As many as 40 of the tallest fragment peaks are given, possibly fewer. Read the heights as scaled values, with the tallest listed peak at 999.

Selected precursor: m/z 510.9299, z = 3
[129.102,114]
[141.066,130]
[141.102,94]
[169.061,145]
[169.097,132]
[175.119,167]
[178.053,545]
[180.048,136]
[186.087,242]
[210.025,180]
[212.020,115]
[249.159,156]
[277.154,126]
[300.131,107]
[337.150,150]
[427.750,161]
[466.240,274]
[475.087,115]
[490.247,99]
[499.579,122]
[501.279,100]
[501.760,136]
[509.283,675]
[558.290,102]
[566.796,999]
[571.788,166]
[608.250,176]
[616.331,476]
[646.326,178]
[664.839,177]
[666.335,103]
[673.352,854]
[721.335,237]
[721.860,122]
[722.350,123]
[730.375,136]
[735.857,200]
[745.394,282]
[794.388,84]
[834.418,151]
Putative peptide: ANNVDYTVHSVRR
Probability: 99%
Mods: none
Formula: C64H103N23O21
Calculated mass: 1529.7699 Da
Intensity explained: 48%
Bond coverage: 7 of 12
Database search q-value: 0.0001
Organism: Mus musculus
Precursor neutral mass: 1529.768 Da
Residues whose order the peaks leave open: T7-R12
Assigned peaks:
566.796,y9 2+
673.352,y11 2+
509.283,y8 2+
616.331,y10 2+
186.087,b2
664.839,y11-NH3 2+
175.119,y1
427.750,y7 2+
169.061,b2-NH3
730.375,y12 2+
721.860,y12-NH3 2+
300.131,b3

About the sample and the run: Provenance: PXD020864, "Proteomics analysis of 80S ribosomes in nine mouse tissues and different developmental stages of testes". Sample: Mus musculus. Protease for the digest: trypsin. The instrument in this experiment was Orbitrap Fusion Lumos; ions were fragmented by HCD.